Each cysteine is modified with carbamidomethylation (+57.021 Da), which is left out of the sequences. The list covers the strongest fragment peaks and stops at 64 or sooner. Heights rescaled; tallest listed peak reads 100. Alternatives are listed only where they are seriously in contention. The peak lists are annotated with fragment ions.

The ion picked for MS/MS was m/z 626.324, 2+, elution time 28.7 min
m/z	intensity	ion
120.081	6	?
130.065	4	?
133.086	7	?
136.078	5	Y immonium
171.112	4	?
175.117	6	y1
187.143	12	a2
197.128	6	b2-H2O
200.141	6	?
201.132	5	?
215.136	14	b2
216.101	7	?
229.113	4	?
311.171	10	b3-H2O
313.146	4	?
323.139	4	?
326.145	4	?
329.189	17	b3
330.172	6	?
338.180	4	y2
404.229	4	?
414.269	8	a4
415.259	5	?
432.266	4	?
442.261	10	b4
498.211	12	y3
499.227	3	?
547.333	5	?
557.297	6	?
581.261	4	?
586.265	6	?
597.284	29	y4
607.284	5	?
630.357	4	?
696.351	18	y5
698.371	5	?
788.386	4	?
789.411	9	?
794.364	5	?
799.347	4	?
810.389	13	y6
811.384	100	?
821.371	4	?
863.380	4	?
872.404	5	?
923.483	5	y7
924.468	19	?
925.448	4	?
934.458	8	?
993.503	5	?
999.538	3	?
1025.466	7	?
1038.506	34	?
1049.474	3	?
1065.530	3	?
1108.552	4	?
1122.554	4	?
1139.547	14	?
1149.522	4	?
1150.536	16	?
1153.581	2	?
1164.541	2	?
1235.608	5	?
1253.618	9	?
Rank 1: LTNINVVCYR - probable
Elemental formula: C54H90N16O16S
Monoisotopic mass: 1250.6441 Da
Matched intensity: 30%
Protein: mannosyl-glycoprotein endo-beta-N-acetylglucosaminidase (E5676_scaffold529G00270, A0A5A7SX49)
Location: 511-520
Residues the ladder does not order: L1-T2

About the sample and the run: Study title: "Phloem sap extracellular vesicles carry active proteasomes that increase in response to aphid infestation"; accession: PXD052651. Biological source: Cucumis melo var. momordica. The study characterises the proteome of extracellular vesicles isolated from melon phloem sap and asks how it changes in response to aphid infestation. Vesicle samples from aphid-infested and non-infested plants were analysed; each run holds two pooled samples, with two runs per condition. Sample details: material: phloem sap extracellular vesicles. Peptides were produced with trypsin as the protease. The mass spectrometer was TripleTOF 5600.